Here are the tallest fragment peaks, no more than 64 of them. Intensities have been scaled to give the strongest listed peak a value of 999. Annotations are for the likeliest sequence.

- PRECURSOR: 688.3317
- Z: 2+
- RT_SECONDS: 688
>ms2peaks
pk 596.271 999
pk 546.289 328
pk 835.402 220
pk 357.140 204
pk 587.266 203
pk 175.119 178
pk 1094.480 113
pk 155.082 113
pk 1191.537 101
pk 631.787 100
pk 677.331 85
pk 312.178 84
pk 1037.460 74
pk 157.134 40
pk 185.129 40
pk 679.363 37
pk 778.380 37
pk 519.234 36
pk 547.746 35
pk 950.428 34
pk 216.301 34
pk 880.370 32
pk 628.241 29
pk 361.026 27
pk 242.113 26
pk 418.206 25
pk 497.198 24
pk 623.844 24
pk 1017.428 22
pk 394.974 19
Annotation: y1+ +R (175.119), y2+ +H (312.178), y4+ +PH (546.289), y5+ +M (677.331), y6+ +T (778.380), y7+ +G (835.402), y7++ (418.206), y8+ +D (950.428), y9+ +S (1037.460), y9++ (519.234), y10+ +G (1094.480), y10++ (547.746), y11+ +P (1191.537), y11++ (596.271), y12++ +A (631.787), b2+ +IA (185.129), y11-H2O++ (587.266), a2+ (157.134), int(PG) (155.082), int(PGS) (242.113), int(PGSD) (357.140)
Candidates:
* IAPGSDGTMPHHR: 99%
Modifications: none
Precursor error: +1.9 ppm
Bond coverage: 11 of 12
Protein match: Glycerol-3-phosphate dehydrogenase (FRAAL1569, Q0RQF1)
Observed mass: 1374.649 Da

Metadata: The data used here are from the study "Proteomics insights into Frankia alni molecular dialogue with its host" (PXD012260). The biological source of the sample is Frankia alni ACN14a. Experimental condition: strain: ACN14a. Peptides were produced with trypsin as the protease. Measurements were performed with Q Exactive as the instrument.